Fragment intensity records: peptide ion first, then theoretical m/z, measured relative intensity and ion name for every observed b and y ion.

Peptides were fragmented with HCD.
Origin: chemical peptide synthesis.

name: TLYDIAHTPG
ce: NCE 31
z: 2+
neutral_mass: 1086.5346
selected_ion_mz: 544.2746
mz: [173.092, 215.139, 274.140, 378.202, 407.708, 411.199, 437.209, 482.236, 493.229, 595.320, 606.313, 677.350, 710.347, 814.409, 873.410, 915.457, 986.494]
rel_int: [0.445, 1.000, 0.124, 0.047, 0.011, 0.182, 0.180, 0.153, 0.123, 0.177, 0.019, 0.021, 0.313, 0.067, 0.691, 0.058, 0.016]
label: ["y2", "b2", "y3", "b3", "b7 2+", "y4", "y8 2+", "y5", "b4", "y6", "b5", "b6", "y7", "b7", "y8", "b8", "y9"]

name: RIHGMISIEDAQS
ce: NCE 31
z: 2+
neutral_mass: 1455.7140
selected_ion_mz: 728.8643
mz: [234.108, 270.192, 305.146, 354.702, 398.218, 407.251, 454.760, 519.282, 576.795, 595.313, 612.314, 676.343, 708.397, 795.429, 908.513, 1037.556, 1152.583, 1223.620]
rel_int: [0.161, 0.059, 0.018, 0.054, 0.198, 0.109, 0.069, 0.174, 1.000, 0.115, 0.239, 0.151, 0.312, 0.203, 0.253, 0.217, 0.362, 0.310]
label: ["y2", "b2", "y3", "b6 2+", "b7 2+", "b3", "b8 2+", "b9 2+", "b10 2+", "b5", "b11 2+", "b12 2+", "b6", "b7", "b8", "b9", "b10", "b11"]

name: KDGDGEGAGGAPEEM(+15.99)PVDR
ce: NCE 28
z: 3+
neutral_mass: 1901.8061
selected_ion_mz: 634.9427
mz: [175.119, 243.637, 244.129, 290.146, 317.155, 365.654, 394.164, 416.178, 422.675, 458.194, 486.267, 494.724, 530.242, 633.302, 659.263, 730.300, 762.345, 787.322, 844.343, 891.388, 915.380, 988.440]
rel_int: [0.038, 0.040, 0.019, 0.018, 0.014, 0.012, 0.028, 0.010, 0.055, 0.028, 0.185, 1.000, 0.049, 0.056, 0.026, 0.034, 0.106, 0.027, 0.181, 0.067, 0.458, 0.297]
label: ["y1", "y4 2+", "b2", "y2", "y5 2+", "b8 2+", "b9 2+", "b4", "b10 2+", "b11 2+", "y4", "y8 2+", "y9 2+", "y5", "b7", "b8", "y6", "b9", "b10", "y7", "b11", "y8"]

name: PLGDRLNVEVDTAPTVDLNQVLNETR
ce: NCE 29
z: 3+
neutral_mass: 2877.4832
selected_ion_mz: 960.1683
mz: [175.119, 211.144, 276.167, 405.209, 433.248, 497.769, 519.252, 539.294, 547.304, 604.817, 632.336, 655.341, 690.859, 731.405, 749.897, 766.421, 785.415, 859.463, 865.489, 896.957, 973.506, 994.532, 1074.550, 1086.590, 1201.617, 1208.627, 1300.686, 1309.675, 1380.712, 1401.733, 1498.786]
rel_int: [0.204, 0.173, 0.249, 0.134, 0.070, 0.492, 0.298, 0.077, 0.223, 0.580, 0.415, 0.334, 0.113, 0.313, 0.703, 0.102, 0.104, 0.270, 0.224, 0.110, 0.504, 0.430, 0.092, 0.269, 0.543, 0.282, 0.297, 0.129, 0.783, 0.117, 1.000]
label: ["y1", "b2", "y2", "y3", "b8 2+", "b9 2+", "y4", "b5", "b10 2+", "b11 2+", "y5", "b12 2+", "b13 2+", "y6", "y13 2+", "b7", "y14 2+", "y7", "b8", "b17 2+", "y8", "b9", "b20 2+", "y9", "y10", "b11", "y11", "b12", "b13", "y12", "y13"]